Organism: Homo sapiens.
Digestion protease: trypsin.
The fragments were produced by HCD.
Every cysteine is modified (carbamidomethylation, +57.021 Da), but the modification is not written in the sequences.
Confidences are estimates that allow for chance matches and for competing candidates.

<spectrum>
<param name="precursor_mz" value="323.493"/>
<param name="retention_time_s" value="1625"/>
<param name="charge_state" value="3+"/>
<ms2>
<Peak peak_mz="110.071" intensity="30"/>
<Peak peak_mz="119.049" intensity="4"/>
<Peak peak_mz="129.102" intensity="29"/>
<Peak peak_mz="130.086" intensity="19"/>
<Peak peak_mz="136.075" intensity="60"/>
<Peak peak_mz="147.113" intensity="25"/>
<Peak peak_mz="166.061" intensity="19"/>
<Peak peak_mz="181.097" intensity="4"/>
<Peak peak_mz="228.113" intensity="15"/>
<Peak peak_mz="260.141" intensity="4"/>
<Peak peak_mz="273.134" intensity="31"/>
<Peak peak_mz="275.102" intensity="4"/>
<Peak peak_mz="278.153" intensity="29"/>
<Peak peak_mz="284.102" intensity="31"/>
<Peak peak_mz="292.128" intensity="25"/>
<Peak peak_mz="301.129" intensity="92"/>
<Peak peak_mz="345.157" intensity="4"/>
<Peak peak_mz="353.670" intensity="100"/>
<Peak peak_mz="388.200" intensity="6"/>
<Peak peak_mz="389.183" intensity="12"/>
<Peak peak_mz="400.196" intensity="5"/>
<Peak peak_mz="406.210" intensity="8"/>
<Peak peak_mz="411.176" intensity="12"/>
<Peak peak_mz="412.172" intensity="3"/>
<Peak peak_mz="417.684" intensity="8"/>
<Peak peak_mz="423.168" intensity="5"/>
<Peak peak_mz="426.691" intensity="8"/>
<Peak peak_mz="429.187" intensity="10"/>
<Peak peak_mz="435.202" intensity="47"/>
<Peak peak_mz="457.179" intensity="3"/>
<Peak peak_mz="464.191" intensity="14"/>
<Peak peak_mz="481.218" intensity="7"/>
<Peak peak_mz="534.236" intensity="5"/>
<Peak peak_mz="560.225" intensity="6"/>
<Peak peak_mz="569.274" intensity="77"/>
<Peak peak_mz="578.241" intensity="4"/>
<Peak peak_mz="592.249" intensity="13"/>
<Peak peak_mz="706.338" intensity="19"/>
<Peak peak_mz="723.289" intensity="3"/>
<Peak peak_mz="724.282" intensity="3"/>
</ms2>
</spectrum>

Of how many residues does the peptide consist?
7 amino acid residues.

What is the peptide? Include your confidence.
VYHYQMK
Reliability: very high, 99%
Not ruled out: none

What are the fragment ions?
  147.113 y1+
  278.153 y2+
  406.210 y3+
  569.274 y4+
  706.338 y5+
  353.670 y5++
  435.202 y6++
  400.196 b3+
  129.102 y1-H2O+
  130.086 y1-NH3+
  260.141 y2-H2O+
  388.200 y3-H2O+
  389.183 y3-NH3+
  345.157 y5-NH3++
  426.691 y6-NH3++
  273.134 internal YH-CO
  292.128 internal YQ
  301.129 internal YH
  423.168 internal YQM
  429.187 internal HYQ
  464.191 internal YHY
  560.225 internal HYQM
  592.249 internal YHYQ
  110.071 Imm-H
  136.075 Imm-Y

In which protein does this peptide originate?
Endothelial lipase (LIPG, Q9Y5X9), residues 346 to 352.

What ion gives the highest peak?
That's y5++ at m/z 353.670, in other words the last 5 residues (HYQMK), charge 2+.